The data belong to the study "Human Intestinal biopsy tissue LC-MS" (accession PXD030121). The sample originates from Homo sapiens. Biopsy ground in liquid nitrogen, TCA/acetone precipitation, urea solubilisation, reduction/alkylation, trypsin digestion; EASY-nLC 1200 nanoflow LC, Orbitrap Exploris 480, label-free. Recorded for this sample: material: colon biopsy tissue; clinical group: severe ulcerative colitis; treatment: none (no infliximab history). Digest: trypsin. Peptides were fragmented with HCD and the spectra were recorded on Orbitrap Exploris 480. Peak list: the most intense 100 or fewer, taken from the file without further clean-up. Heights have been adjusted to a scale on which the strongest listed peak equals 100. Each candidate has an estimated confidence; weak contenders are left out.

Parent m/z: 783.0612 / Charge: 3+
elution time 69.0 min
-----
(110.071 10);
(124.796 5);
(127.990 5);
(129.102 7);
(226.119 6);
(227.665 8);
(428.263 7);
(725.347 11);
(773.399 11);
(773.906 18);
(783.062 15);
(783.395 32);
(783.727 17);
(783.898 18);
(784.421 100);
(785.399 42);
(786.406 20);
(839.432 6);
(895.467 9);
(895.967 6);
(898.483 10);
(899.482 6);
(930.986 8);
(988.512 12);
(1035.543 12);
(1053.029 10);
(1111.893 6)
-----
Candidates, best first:
1. DKENALMPNWLHLPVGYHGR: 0.90
Mods: none; Monoisotopic mass: 2346.1692 Da; Cleavages seen: 6 of 19; Organism: Homo sapiens; Order not fixed by the main ion series: D1-N4, L6-M7, P8-L11, P14-R20
Fragment ions:
imm H 110.07
b2-18 226.12
b12^2+ 725.35
y13^2+ 773.40
y13^2+ iso1 773.91
precursor^3+ 783.06
precursor^3+ iso1 783.40
precursor^3+ iso2 783.73
y7 785.40
y7 iso1 786.41
y15^2+ 895.47
y15^2+ iso1 895.97
y8 898.48
y8 iso1 899.48
y16^2+ 930.99
y9 1035.54